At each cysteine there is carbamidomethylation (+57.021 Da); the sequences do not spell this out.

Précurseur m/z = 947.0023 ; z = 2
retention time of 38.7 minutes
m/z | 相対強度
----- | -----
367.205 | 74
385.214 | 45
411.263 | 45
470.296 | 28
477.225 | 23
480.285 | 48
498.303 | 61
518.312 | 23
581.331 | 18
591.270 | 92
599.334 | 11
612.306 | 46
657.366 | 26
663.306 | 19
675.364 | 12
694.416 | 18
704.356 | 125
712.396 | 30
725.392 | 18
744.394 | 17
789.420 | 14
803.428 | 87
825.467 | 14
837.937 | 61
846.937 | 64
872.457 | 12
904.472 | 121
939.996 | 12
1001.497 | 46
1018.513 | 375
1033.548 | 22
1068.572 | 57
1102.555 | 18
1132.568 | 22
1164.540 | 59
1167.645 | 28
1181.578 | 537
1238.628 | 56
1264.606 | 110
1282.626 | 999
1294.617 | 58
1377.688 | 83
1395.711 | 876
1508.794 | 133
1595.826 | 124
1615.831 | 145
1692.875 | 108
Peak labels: 477.225 y4, 591.270 y5, 704.356 y6, 803.428 y7, 904.472 y8, 1018.513 y9, 1181.578 y10, 1282.626 y11, 1395.711 y12, 1508.794 y13, 1595.826 y14, 1692.875 y15, 846.937 y15^2, 1264.606 y11-H2O, 1377.688 y12-H2O, 789.420 y14-H2O^2, 837.937 y15-H2O^2, 480.285 b5-H2O, 694.416 b7-H2O, 411.263 int. PSIL
Putative peptide: ISPSILTYNTVINACAR - 99%
Mods: only the fixed ones
Matched intensity: 81%
Backbone bonds with an ion: 12 of 16
Residues whose order the peaks leave open: I1-S2, A14-R17

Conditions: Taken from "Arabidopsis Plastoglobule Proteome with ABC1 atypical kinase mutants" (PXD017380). The sample derives from Arabidopsis thaliana. Experimental condition: strain: Col-0; time: 2.5 weeks growth; medium: soil, 16 hour photoperiod. Proteolysis was carried out with trypsin. The mass spectrometer was Q Exactive.